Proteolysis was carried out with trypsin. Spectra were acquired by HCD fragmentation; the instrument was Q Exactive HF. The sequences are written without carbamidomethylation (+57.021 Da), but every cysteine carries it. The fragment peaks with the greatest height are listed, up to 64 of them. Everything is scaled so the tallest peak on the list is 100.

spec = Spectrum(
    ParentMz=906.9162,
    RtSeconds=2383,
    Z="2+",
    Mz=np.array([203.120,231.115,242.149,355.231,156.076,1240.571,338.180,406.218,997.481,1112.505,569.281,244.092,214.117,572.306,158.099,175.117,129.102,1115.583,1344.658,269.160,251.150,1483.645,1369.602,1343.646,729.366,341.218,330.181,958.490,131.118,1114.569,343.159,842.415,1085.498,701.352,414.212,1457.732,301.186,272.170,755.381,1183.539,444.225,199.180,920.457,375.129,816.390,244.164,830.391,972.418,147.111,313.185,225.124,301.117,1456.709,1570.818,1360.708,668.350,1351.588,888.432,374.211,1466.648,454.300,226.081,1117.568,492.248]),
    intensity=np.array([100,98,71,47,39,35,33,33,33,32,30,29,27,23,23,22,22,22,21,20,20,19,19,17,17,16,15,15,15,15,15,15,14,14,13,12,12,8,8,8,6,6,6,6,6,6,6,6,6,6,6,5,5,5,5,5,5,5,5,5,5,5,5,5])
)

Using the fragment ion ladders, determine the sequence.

The neutral mass is 1811.818 Da for the 2+ precursor at m/z 906.9162.

The y ladder begins at 19.018 (water plus a proton) and is read from the C-terminus:
y1 156.076: +137.058 = H
y2 269.160: +113.084 = L/I
y3 406.218: +137.058 = H
y4 569.281: +163.063 = Y
y5 668.350: +99.069 = V
y6 755.381: +87.031 = S
y(n) 997.481: +242.100 = a gap (could be N + Q, in either order)
y(n) 1112.505: +115.024 = D
y(n) 1183.539: +71.034 = A
y(n) 1240.571: +57.032 = G
y(n) 1369.602: +129.031 = E
y(n) 1483.645: +114.043 = N
Whole peptide (MH+) minus the last y ion: 329.18 = an unassigned stretch

b series, N-terminal end first, starting from the mass of a proton (1.007):
b2 231.115: +230.108 = a gap (could be E + T, or M + V, in either order)
b3 330.181: +99.066 = V
b4 444.225: +114.044 = N

What the steps support is [230.108 Da]VNEGAD[242.100 Da]SVYHLH; they leave the rest open. Each L may be isoleucine.

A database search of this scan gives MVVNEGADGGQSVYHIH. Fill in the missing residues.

MV weighs 230.109, for the gap of 230.108.
GGQ weighs 242.102, for the gap of 242.100.
The whole peptide comes to 1811.826 Da, against 1811.818 measured.

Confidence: near certain
Peak labels: y1 (156.076) | a2 (203.120) | int VN (214.117) | int NE-H2O (226.081) | b2 (231.115) | int NE (244.092) | y2-H2O (251.150) | y2 (269.160) | int VVN (313.185) | b3 (330.181) | int VNE (343.159) | y3 (406.218) | int YHI (414.212) | b4 (444.225) | y4 (569.281) | y5 (668.350) | y6 (755.381) | y9 (997.481) | y10 (1112.505) | y11 (1183.539) | y12 (1240.571) | y13-H2O (1351.588) | y13 (1369.602) | y14 (1483.645)